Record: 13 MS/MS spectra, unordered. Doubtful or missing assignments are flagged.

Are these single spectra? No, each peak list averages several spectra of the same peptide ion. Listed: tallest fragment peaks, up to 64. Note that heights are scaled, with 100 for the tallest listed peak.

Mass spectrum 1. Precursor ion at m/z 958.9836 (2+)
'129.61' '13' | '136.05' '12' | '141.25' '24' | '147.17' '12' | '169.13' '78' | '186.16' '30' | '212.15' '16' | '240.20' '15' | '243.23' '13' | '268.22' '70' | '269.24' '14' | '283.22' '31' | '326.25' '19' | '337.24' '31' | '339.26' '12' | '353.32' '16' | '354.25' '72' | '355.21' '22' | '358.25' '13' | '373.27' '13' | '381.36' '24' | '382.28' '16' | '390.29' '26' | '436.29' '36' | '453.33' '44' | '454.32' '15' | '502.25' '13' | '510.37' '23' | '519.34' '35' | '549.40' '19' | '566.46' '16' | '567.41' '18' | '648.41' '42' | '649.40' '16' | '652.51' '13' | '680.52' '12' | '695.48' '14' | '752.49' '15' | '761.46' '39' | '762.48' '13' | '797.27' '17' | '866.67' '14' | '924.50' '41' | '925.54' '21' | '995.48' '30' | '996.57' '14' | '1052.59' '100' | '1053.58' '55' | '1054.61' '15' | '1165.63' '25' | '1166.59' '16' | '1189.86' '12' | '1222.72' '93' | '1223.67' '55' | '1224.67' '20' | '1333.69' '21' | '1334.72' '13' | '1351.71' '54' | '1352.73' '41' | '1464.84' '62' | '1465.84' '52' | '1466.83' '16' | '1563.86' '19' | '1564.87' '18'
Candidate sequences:
#1 ANPAVLEGLGAYLEENEK: 99%
Mods: none
Fragment assignments:
  1052.59 y9
  1222.72 y11
  169.13 b2-NH3
  354.25 b4
  1464.84 y13
  1053.58 y9 isotope
  1223.67 y11 isotope
  1351.71 y12
  1465.84 y13 isotope
  453.33 b5
  648.41 y5
  924.50 y7
  1352.73 y12 isotope
  761.46 y6
  436.29 b5-NH3
  519.34 y4
  283.22 b3
  337.24 b4-NH3
  995.48 y8
  186.16 b2
  390.29 y3
  1165.63 y10
  355.21 b4 isotope
  925.54 y7 isotope
  1333.69 y12-H2O
  1563.86 y14
  549.40 b6-NH3
  326.25 a4
  1564.87 y14 isotope
  649.40 y5 isotope
  566.46 b6
  1166.59 y10 isotope
  752.49 b8
  454.32 b5 isotope
  866.67 y16 2+
  996.57 y8 isotope
  695.48 b7
  762.48 y6 isotope
  373.27 y3-NH3
  502.25 y4-NH3
  136.05 Y immonium
  147.17 y1

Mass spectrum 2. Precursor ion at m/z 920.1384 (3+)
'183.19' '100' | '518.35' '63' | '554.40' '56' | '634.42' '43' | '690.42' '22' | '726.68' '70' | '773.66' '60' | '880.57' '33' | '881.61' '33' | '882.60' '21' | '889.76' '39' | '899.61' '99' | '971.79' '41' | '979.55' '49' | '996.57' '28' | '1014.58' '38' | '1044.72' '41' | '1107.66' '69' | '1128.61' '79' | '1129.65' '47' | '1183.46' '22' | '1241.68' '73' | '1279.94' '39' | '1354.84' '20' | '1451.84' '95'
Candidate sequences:
#1 AEPPIYYM[Oxidation]PTKPIIDDPAIVEQNK: 90%
Mods: oxidation on M8
Fragment assignments:
  183.19 b2-H2O
  1451.84 y13
  1128.61 y10
  1241.68 y11
  726.68 y13 2+
  518.35 y4
  979.55 b17 2+
  1129.65 y10 isotope
  1044.72 y18 2+
  889.76 y16 2+
  1279.94 y22 2+
  880.57 y8-H2O or y16-H2O 2+
  996.57 y9-NH3
  1354.84 y12

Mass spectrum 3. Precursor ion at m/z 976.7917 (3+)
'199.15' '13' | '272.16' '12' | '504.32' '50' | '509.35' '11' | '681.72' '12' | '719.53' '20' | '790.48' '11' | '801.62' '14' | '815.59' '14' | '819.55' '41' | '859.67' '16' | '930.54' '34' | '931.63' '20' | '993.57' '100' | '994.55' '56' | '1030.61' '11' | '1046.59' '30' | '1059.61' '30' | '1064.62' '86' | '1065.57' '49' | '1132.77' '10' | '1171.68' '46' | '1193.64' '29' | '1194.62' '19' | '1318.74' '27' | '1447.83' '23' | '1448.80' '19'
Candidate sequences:
#1 DSLSYQHVQLFESNSEASSTTINNTR: 90%
Mods: none
Fragment assignments:
  993.57 y9
  1064.62 y10
  994.55 y9 isotope
  504.32 y4
  1065.57 y10 isotope
  1171.68 b10
  819.55 y7
  930.54 b8
  1046.59 b19-H2O 2+ or y10-H2O
  1193.64 y11
  1318.74 b11
  1447.83 b12
  931.63 b8 isotope
  1448.80 b12 isotope
  1194.62 y11 isotope
  859.67 b15-H2O 2+
  1030.61 a9

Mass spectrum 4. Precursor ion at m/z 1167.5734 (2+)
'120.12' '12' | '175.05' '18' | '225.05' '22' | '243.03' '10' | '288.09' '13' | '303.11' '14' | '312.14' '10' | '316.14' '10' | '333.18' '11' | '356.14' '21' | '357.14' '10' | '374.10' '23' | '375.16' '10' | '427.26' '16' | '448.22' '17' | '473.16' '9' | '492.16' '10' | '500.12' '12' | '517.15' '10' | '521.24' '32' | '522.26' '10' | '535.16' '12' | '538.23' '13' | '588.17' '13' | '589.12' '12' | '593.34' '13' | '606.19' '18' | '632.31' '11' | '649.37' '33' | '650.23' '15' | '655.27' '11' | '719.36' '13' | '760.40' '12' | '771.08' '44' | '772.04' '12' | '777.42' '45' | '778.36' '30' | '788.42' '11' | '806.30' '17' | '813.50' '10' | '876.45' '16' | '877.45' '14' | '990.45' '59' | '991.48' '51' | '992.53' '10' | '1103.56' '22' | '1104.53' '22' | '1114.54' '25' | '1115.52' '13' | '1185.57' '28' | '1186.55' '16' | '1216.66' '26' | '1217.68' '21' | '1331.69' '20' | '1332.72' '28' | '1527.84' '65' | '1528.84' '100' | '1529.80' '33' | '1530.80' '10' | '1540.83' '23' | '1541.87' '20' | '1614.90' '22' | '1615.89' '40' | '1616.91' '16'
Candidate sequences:
#1 ASM[Oxidation]GQDLSPVDLIN[Deamidated]VQQFAQR: 70%
#2 ASM[Oxidation]GQDLSPVDLINVQ[Deamidated]QFAQR: 20%
#3 ASM[Oxidation]GQDLSPVDLINVQQ[Deamidated]FAQR: 10%
Localization is not certain.
Fragment assignments, taking the likeliest candidate:
  1528.84 y13
  777.42 y6
  1615.89 y14
  1529.80 y13 isotope
  649.37 y5
  521.24 y4
  1332.72 y11
  374.10 y3
  1540.83 b15-NH3
  356.14 y3-H2O
  1217.68 y10
  1541.87 b15-NH3 isotope
  175.05 y1
  606.19 b6
  806.30 b8
  1616.91 y14 isotope
  876.45 y7
  650.23 y5 isotope
  303.11 y2
  588.17 b6-H2O
  719.36 b7
  288.09 b3-H2O
  120.12 F immonium
  760.40 y6-NH3
  632.31 y5-NH3
  788.42 b8-H2O
  522.26 y4 isotope
  473.16 b5-H2O

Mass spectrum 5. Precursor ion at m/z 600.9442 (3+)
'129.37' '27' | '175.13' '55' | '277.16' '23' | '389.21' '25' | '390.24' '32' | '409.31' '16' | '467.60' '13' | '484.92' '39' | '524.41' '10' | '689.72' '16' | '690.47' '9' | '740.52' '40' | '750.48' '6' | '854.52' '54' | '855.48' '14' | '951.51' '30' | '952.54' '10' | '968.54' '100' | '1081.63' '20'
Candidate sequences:
#1 EM[Oxidation]ELNSLNNELDHAR: 90%
Mods: oxidation on M2
Fragment assignments:
  968.54 y8
  175.13 y1
  854.52 y7
  740.52 y6
  484.92 y8 2+
  390.24 y10 3+
  951.51 y8-NH3
  389.21 b3-NH3
  277.16 b2
  1081.63 y9
  855.48 y7 isotope
  952.54 y8-NH3 isotope

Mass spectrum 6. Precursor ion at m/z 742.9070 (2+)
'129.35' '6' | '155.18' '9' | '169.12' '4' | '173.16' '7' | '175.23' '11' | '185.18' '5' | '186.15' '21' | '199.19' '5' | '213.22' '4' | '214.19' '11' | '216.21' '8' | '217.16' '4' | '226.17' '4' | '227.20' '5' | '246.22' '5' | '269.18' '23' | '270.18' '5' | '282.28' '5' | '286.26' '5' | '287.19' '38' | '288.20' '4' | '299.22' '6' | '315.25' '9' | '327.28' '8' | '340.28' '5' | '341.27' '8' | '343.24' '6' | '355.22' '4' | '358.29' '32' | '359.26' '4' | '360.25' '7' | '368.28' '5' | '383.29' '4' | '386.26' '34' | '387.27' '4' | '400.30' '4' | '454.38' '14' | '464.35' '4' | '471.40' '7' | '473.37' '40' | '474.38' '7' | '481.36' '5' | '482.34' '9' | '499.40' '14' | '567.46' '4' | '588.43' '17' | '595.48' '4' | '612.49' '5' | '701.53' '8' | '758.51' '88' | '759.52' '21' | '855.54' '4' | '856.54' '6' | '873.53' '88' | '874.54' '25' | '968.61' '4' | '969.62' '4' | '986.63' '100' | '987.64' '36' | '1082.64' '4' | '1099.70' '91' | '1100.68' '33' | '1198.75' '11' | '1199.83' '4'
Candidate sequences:
#1 ATNVLLDGLDLNAR: 99%
Mods: none
Fragment assignments:
  986.63 y9
  1099.70 y10
  758.51 y7
  873.53 y8
  473.37 y4
  287.19 b3
  987.64 y9 isotope
  386.26 b4
  1100.68 y10 isotope
  358.29 a4
  874.54 y8 isotope
  269.18 b3-H2O
  759.52 y7 isotope
  588.43 y5
  499.40 b5
  1198.75 y11
  175.23 y1
  482.34 b5-NH3
  155.18 b2-H2O
  701.53 y6
  173.16 b2
  474.38 y4 isotope
  360.25 y3
  471.40 a5
  856.54 y8-NH3
  343.24 y3-NH3
  481.36 b5-H2O
  612.49 b6
  246.22 y2
  368.28 b4-H2O
  387.27 b4 isotope
  1199.83 y11 isotope
  595.48 b6-NH3
  968.61 y9-H2O
  1082.64 y10-NH3
  855.54 y8-H2O

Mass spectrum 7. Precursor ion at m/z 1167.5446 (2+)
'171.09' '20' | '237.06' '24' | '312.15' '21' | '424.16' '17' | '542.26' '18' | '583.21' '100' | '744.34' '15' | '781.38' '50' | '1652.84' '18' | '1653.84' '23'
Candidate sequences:
#1 DAC[Carbamidomethyl]VHVVNTWDEFTTALNNK: 60%
Fragment assignments:
  583.21 b5
  781.38 b7
  1653.84 y14 isotope
  542.26 y5-NH3
  1652.84 y14
  744.34 y7-NH3

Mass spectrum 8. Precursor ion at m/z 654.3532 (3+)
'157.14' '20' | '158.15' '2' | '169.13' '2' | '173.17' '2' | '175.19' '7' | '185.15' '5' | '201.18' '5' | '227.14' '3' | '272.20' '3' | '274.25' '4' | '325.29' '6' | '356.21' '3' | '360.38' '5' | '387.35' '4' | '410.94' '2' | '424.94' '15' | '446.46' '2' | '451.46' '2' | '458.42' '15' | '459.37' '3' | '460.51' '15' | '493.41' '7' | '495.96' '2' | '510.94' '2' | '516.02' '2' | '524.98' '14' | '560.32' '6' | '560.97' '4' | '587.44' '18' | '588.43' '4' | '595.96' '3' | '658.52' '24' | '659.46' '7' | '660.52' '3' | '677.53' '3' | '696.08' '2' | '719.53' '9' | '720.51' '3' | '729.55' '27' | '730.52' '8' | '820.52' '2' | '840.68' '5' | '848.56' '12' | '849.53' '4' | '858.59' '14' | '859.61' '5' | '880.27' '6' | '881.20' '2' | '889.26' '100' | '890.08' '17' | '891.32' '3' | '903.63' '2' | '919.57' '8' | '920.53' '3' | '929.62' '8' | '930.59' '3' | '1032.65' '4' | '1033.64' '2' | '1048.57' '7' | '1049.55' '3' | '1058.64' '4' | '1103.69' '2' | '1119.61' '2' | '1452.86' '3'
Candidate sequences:
#1 ALPARPAPEEAEAAEALVR: 99%
Mods: none
Fragment assignments:
  889.26 y17 2+
  729.55 y7
  658.52 y6
  157.14 a2 or y1-H2O
  587.44 y5
  458.42 y4
  858.59 y8
  730.52 y7 isotope
  929.62 y9
  175.19 y1
  325.29 a4
  185.15 b2
  859.61 y8 isotope
  387.35 y3
  1032.65 b10
  274.25 y2
  1058.64 y10
  459.37 y4 isotope
  1452.86 y14
  677.53 b7
  930.59 y9 isotope
  903.63 b9
  1103.69 b11
  1033.64 b10 isotope

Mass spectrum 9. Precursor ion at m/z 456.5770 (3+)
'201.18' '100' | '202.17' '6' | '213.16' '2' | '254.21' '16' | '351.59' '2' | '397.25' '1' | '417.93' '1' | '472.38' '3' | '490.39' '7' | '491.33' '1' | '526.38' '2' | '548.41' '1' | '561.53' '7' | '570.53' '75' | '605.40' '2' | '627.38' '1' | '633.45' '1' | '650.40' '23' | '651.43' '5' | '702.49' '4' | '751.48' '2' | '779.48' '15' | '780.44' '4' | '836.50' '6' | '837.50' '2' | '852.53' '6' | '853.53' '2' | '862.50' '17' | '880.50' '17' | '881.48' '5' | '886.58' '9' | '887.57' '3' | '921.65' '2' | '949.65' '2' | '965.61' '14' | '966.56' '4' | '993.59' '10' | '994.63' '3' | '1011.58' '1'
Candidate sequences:
#1 DIPRPSPDETIK: 90%
Mods: none
Fragment assignments:
  201.18 a2
  570.53 y10 2+
  886.58 y8
  490.39 y4
  702.49 y6
  887.57 y8 isotope
  472.38 y4-H2O
  491.33 y4 isotope

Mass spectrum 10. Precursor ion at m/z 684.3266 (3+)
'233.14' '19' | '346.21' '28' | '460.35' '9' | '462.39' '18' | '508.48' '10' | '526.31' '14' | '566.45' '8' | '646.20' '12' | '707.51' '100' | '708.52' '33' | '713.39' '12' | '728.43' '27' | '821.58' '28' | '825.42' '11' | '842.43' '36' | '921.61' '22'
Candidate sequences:
#1 DQFHEANNQM[Oxidation]IFTLQAK: 90%
Mods: oxidation on M10
Fragment assignments:
  707.51 y6
  842.43 b7
  708.52 y6 isotope
  346.21 y3
  728.43 b6
  646.20 y16 3+
  825.42 b7-NH3

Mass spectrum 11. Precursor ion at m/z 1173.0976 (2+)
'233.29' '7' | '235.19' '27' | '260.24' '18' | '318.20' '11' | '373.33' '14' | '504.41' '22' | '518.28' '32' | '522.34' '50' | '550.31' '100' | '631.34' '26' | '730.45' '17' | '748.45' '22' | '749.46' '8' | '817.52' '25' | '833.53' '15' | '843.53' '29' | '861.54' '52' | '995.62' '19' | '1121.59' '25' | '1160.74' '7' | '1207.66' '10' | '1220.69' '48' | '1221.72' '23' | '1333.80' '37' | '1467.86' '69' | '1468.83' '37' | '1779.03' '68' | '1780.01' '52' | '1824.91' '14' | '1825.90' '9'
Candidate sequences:
#1 C[Carbamidomethyl]VAVHPTLPYVLSSSDDMLIK: 90%
Mods: carbamidomethylation on C1
Fragment assignments:
  1467.86 y13
  1779.03 y16
  1780.01 y16 isotope
  1468.83 y13 isotope
  1121.59 b10-NH3
  504.41 y4
  748.45 b7-NH3
  995.62 y9
  260.24 b2 or y2
  1824.91 b17-NH3
  373.33 y3
  1207.66 y11
  1825.90 b17-NH3 isotope
  749.46 b7-NH3 isotope

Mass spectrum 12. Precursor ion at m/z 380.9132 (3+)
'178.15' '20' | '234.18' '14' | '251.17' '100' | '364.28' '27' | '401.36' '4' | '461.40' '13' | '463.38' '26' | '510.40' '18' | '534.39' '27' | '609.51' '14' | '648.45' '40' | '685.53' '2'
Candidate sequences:
#1 APHILVIHLK: 60%
Fragment assignments:
  510.40 y4
  609.51 y5
  401.36 b4-H2O

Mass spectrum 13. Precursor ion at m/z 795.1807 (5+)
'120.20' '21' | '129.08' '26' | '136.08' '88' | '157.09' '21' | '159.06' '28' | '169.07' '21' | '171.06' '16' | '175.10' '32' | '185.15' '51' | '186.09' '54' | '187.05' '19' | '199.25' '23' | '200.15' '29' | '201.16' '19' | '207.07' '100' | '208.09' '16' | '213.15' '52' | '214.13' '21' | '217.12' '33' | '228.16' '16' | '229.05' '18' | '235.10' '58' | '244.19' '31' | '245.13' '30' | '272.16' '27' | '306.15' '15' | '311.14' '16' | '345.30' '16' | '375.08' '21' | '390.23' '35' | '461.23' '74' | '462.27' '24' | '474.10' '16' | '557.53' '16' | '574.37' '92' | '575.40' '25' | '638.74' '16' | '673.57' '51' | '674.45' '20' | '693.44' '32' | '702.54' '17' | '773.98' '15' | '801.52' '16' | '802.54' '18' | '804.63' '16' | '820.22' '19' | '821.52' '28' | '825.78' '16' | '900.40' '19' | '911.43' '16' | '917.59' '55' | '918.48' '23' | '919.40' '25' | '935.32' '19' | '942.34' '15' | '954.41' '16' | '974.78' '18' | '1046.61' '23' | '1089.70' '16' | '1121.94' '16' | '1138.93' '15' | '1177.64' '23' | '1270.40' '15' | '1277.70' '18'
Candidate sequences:
#1 AYANVNDYC[Carbamidomethyl]WHQLISHWLN[Deamidated]THAVMEPFVIATNR: 35%
#2 AYANVNDYC[Carbamidomethyl]WHQ[Deamidated]LISHWLNTHAVMEPFVIATNR: 20%
#3 AYANVN[Deamidated]DYC[Carbamidomethyl]WHQLISHWLNTHAVMEPFVIATNR: 15%
#4 AYAN[Deamidated]VNDYC[Carbamidomethyl]WHQLISHWLNTHAVMEPFVIATNR: 15%
Localization is not certain.
Fragment assignments, taking the likeliest candidate:
  207.07 a2
  574.37 y5
  136.08 Y immonium
  461.23 y4
  235.10 b2
  917.59 y8
  673.57 y6
  390.23 y3
  217.12 b2-H2O
  175.10 y1
  159.06 W immonium
  272.16 y2-NH3
  575.40 y5 isotope
  462.27 y4 isotope
  1177.64 y10
  1046.61 y9
  157.09 y1-H2O
  120.20 F immonium
  674.45 y6 isotope
  802.54 y7-H2O
  911.43 b8
  306.15 b3

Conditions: The sample was taken from Zea mays. Peptides were fragmented with HCD. Low-resolution MS/MS; allow 0.5 m/z on fragment masses.